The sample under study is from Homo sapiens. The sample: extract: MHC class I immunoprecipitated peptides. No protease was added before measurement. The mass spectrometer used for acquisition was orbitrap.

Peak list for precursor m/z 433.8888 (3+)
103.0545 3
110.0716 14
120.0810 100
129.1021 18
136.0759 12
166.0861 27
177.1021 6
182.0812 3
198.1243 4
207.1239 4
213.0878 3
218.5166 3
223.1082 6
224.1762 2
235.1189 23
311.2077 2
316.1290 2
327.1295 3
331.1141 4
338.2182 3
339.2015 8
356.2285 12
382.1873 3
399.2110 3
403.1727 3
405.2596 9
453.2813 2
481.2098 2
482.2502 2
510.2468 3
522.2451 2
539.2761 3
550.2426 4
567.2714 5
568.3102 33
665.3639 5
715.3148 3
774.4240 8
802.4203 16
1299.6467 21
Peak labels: 166.09 is y1 +F; 223.11 is y2 +G; 356.23 is b3 +KLN; 453.28 is b4 +P; 568.31 is b5 +D; 665.36 is b6 +P; 802.42 is b7 +H; 539.28 is b9^2+ +FQ; 481.21 is y4-NH3; 715.31 is y6-NH3; 224.18 is b2-H2O; 338.22 is b3-H2O; 339.20 is b3-NH3; 774.42 is a7; 1299.65 is prec; 207.12 is internal PH-CO; 213.09 is internal PD; 235.12 is internal PH; 327.13 is internal NPD; 382.19 is internal PHF; 510.25 is internal PHFQ; 110.07 is Imm-H; 120.08 is Imm-F
Matches:
#1 KLNPDPHFQGF - almost certain
Molecular formula: C61H86N16O16
Mass error: +2.9 ppm
Explained intensity: 78%
Backbone bonds with an ion: 7 of 10
Protein: Holliday junction recognition protein (HJURP, Q8NCD3)
Position in protein: 626-636
Species: Homo sapiens
Residues the ladder does not order: K1-N3, F8-Q9